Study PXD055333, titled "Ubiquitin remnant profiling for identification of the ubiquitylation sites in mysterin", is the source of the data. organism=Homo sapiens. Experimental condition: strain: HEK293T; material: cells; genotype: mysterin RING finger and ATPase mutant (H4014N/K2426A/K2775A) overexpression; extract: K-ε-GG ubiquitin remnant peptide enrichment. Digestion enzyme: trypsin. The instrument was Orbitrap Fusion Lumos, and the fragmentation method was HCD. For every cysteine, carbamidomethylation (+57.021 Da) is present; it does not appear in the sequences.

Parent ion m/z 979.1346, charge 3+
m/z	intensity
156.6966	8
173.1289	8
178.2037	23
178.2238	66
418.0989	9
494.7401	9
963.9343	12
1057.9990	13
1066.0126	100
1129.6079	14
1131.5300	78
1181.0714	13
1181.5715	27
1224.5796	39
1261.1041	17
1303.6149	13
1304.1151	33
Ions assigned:
1066.0126: y18++
1131.5300: y19++ +M
1181.0714: y20++ +V
1224.5796: y21++ +S
1303.6149: y23++ +SA
173.1289: a2
1181.5715: y20++ M+1
1304.1151: y23++ M+1
Match: VTESASVMPSQDVSGSEDTFPNK(+114.04)RPR [0.60]
Neutral mass: 2934.382 Da